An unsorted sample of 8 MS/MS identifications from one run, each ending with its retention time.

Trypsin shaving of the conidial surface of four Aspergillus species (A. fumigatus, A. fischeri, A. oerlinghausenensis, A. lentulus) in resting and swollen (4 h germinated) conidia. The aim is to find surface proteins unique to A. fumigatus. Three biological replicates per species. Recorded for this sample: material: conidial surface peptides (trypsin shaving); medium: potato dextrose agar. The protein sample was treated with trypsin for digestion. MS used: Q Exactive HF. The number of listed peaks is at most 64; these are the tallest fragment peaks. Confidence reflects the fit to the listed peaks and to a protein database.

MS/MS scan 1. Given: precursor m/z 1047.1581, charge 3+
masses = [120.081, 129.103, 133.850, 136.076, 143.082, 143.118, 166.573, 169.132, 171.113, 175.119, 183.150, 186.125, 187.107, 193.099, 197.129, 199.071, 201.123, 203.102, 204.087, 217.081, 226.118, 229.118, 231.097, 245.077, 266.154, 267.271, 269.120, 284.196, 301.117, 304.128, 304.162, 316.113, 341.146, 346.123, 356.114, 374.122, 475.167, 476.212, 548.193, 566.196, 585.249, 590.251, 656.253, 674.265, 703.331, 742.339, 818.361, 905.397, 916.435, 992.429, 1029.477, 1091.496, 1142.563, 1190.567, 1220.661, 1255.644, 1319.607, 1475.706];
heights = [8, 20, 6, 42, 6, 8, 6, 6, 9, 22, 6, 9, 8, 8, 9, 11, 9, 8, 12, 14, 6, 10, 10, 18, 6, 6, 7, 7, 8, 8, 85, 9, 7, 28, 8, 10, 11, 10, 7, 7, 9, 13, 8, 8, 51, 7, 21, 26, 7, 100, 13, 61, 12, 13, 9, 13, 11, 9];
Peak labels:
175.119  y1 +R
304.162  y2 +E
476.212  y4 +GD
590.251  y5 +N
703.331  y6 +L
818.361  y7 +D
905.397  y8 +S
992.429  y9 +S
1091.496  y10 +V
1190.567  y11 +V
1319.607  y12 +E
143.082  b2 +AA
674.265  b7
1029.477  b10 +LKN
1142.563  b11 +I
1255.644  b12 +L
341.146  b4-H2O
656.253  b7-H2O
143.118  LG-CO internal
171.113  LG internal
187.107  VS internal
199.071  SE-H2O internal
201.123  EV-CO internal
203.102  TE-CO internal
217.081  SE internal
229.118  EV internal
231.097  TE internal
245.077  ED internal
284.196  ILG internal
316.113  EEG internal
346.123  SEE internal
374.122  EDE internal
475.167  TEDE internal
136.076  imm. Y
Peptide call: AASEEGELKNILGYTEDEVVSSDLNGDER
Confidence: very strong, 99%
Recorded at 58.0 min

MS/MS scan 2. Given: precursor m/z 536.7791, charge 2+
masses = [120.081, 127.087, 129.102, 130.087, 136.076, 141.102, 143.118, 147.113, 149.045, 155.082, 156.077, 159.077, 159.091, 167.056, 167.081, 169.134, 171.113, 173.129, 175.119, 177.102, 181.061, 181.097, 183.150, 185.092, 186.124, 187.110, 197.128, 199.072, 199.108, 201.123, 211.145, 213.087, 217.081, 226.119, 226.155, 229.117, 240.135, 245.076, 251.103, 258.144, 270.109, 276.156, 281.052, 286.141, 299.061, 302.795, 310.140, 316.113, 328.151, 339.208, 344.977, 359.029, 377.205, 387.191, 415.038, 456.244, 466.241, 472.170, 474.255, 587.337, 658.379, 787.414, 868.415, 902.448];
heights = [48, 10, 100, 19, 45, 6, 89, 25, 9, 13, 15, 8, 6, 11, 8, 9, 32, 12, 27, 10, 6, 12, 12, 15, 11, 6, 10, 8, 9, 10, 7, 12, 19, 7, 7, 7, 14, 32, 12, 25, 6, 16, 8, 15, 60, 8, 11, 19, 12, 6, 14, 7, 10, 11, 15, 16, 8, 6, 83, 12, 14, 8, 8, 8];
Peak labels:
147.113  y1 +K
276.156  y2 +E
377.205  y3 +T
474.255  y4 +P
587.337  y5 +L
658.379  y6 +A
787.414  y7 +E
902.448  y8 +D
171.113  b2 +GL
286.141  b3 +D
129.102  y1-H2O
130.087  y1-NH3
456.244  y4-H2O
143.118  a2
258.144  a3
310.140  PTE-H2O internal
316.113  DEA internal
328.151  PTE internal
Peptide call: GLDEALPTEK
Confidence: very strong, 99%
Recorded at 38.5 min

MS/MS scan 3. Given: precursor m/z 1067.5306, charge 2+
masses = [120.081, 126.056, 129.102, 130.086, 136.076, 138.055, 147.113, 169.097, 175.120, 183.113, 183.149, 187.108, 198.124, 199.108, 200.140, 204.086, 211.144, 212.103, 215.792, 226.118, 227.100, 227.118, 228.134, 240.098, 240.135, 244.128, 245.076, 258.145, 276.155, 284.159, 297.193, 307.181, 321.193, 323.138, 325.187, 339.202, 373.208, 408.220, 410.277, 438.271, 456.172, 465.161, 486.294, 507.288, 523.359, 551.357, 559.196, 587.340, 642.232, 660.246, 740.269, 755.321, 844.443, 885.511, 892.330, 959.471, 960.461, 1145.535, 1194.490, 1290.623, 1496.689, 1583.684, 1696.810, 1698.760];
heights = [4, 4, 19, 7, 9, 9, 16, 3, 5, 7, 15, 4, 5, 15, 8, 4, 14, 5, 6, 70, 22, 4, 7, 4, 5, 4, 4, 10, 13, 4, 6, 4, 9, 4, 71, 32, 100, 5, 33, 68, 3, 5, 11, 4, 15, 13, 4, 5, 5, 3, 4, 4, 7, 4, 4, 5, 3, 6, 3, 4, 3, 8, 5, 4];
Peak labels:
147.113  y1 +K
276.155  y2 +E
373.208  y3 +P
486.294  y4 +I
587.340  y5 +T
844.443  y7 +EQ
959.471  y8 +D
1145.535  y10 +GE
1496.689  y13 +TSY
1696.810  y15 +IS
211.144  b2 +LP
339.202  b3 +Q
438.271  b4 +V
551.357  b5 +I
1290.623  b12
129.102  y1-H2O
130.086  y1-NH3
258.145  y2-H2O
321.193  b3-H2O
183.149  a2
410.277  a4
523.359  a5
198.124  PQ-CO internal
199.108  PE-CO internal
200.140  QV-CO internal
226.118  PQ internal
227.100  PE internal
228.134  QV internal
245.076  ED internal
325.187  PQV internal
465.161  YGED internal
136.076  imm. Y
Peptide call: LPQVISTSYGEDEQTIPEK
Confidence: very strong, 99%
Recorded at 48.0 min

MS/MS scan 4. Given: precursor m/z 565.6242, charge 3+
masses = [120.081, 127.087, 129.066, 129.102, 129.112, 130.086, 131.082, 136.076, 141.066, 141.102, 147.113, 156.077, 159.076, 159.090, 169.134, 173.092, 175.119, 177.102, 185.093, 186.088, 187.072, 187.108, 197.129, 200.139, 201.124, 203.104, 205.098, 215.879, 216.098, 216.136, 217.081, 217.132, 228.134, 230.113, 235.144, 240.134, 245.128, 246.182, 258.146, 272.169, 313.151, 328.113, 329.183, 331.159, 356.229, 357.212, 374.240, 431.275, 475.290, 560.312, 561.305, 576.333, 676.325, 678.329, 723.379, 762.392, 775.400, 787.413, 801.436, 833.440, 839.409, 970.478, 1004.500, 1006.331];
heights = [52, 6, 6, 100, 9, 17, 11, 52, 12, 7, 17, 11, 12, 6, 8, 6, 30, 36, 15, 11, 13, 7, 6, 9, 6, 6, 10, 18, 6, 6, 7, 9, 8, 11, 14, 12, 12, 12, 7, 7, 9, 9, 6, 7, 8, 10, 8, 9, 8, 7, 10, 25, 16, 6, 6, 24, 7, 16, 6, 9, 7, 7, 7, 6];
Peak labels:
147.113  y1 +K
246.182  y2 +V
374.240  y3 +Q
475.290  y4 +T
576.333  y5 +T
762.392  y7 +GE
833.440  y8 +A
205.098  b2 +GF
561.305  b5 +EKV
676.325  b6 +D
775.400  b7 +V
129.102  y1-H2O
130.086  y1-NH3
356.229  y3-H2O
357.212  y3-NH3
177.102  a2
216.098  SAG internal
240.134  VSA-H2O internal
258.146  VSA internal
329.183  TQV internal
120.081  imm. F
Peptide call: GFEKVDVSAGETTQVK
Confidence: very strong, 99%
Recorded at 38.6 min

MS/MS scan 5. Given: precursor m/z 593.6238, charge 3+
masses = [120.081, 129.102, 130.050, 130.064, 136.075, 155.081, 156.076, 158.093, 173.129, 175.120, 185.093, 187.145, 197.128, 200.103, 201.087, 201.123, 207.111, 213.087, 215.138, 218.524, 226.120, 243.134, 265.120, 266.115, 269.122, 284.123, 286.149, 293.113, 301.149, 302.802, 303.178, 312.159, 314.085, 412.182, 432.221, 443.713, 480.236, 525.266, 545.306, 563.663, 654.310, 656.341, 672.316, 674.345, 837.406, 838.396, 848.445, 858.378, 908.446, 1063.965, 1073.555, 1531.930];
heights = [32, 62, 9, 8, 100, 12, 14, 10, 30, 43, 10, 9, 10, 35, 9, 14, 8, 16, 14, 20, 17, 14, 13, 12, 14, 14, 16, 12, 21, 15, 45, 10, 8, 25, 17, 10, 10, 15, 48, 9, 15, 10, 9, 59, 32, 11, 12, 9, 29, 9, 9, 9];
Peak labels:
175.120  y1 +R
303.178  y2 +Q
432.221  y3 +E
545.306  y4 +L
674.345  y5 +E
837.406  y6 +Y
908.446  y7 +A
672.316  b6
158.093  y1-NH3
286.149  y2-NH3
656.341  y5-H2O
213.087  b2-H2O
284.123  b3-H2O
412.182  b4-H2O
525.266  b5-H2O
654.310  b6-H2O
200.103  AQ internal
201.087  EA internal
215.138  LE-CO internal
243.134  LE internal
265.120  YE-CO internal
293.113  YE internal
301.149  TAQ internal
136.075  imm. Y
Peptide call: ETAQLEAQAYELEQR
Confidence: very strong, 99%
Recorded at 46.1 min

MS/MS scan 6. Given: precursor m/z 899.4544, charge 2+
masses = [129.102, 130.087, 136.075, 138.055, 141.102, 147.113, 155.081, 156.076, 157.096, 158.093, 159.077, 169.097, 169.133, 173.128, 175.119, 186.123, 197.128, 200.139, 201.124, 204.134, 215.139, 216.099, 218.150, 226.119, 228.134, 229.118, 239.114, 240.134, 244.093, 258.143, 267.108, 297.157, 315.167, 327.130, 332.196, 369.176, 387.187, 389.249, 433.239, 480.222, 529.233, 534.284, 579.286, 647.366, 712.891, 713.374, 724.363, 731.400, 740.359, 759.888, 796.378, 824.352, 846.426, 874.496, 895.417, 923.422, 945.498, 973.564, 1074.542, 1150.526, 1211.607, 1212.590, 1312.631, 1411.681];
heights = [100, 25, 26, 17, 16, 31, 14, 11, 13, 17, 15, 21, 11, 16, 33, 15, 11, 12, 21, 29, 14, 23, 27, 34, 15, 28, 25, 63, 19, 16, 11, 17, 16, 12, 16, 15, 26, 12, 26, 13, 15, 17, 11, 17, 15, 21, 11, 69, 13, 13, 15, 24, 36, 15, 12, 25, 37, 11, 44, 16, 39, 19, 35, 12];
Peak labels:
175.119  y1 +R
389.249  y3 +TL
731.400  y7
846.426  y8 +D
945.498  y9 +V
1074.542  y10 +E
1211.607  y11 +H
1312.631  y12 +T
159.077  b2 +GT
258.143  b3 +V
387.187  b4 +E
724.363  b7 +VTH
158.093  y1-NH3
240.134  b3-H2O
369.176  b4-H2O
Peptide call: GTVEVTHEVDGGVETLR
Confidence: very strong, 99%
Probable second peptide in the scan: GDATNLDHVQVLTTNAK, 2+, precursor 898.96. Ions: y1 147.113, y2 218.150, b3 244.093, y4 433.239, y5 534.284, b8 824.352, y8 874.496, b9 923.422, y9 973.564
Recorded at 42.4 min

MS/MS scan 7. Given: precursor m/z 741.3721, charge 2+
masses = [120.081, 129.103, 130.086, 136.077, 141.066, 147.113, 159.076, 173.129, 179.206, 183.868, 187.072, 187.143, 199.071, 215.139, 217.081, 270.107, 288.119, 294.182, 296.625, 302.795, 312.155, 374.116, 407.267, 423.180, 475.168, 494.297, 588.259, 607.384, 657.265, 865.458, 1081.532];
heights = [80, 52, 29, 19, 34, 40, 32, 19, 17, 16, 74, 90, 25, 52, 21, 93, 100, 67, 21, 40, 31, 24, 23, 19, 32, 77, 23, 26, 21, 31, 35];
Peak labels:
147.113  y1 +K
294.182  y2 +F
407.267  y3 +L
494.297  y4 +S
607.384  y5 +I
865.458  y7 +EE
1081.532  y9 +TD
187.072  b2 +AD
288.119  b3 +T
129.103  y1-H2O
130.086  y1-NH3
270.107  b3-H2O
159.076  a2
187.143  TL-CO internal
199.071  DT-H2O internal
215.139  TL internal
217.081  DT internal
374.116  DEE internal
475.168  TDEE internal
120.081  imm. F
Peptide call: ADTLTDEEISLFK
Confidence: very strong, 99%
Recorded at 55.5 min

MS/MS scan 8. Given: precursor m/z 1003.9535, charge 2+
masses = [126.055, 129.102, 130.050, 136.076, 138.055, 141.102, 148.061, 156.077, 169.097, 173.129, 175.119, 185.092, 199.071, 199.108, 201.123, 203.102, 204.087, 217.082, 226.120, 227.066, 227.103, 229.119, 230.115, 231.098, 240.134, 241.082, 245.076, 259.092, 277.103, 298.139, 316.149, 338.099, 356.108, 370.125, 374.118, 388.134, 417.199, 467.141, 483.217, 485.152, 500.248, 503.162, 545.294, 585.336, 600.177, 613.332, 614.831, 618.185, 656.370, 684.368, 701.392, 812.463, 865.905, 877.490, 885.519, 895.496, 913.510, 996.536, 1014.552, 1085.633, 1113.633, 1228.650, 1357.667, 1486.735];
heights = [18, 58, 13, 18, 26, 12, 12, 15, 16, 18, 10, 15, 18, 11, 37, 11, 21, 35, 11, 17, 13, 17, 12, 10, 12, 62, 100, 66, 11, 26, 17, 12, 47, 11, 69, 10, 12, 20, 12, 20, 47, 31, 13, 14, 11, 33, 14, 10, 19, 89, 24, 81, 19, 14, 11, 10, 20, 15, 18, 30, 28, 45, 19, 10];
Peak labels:
148.061  y1 +E
277.103  y2 +E
229.119  b2 +DL
500.248  b4 +DR
613.332  b5 +I
684.368  b6 +A
812.463  b7 +K
913.510  b8 +T
1014.552  b9 +T
1113.633  b10 +V
1228.650  b11 +D
614.831  b11^2
1486.735  b13 +EE
865.905  b15^2 +ED
130.050  y1-H2O
259.092  y2-H2O
374.118  y3-H2O
503.162  y4-H2O
483.217  b4-NH3
895.496  b8-H2O
201.123  a2
316.149  a3
585.336  a5
656.370  a6
885.519  a8
1085.633  a10
185.092  TT-H2O internal
203.102  TT internal
217.082  DE-CO internal
227.066  DE-H2O internal
245.076  DE internal
370.125  EEE-H2O internal
388.134  EEE internal
417.199  TTVD internal
Peptide call: DLDRIAKTTVDEEEDEE
Confidence: very strong, 99%
Recorded at 42.5 min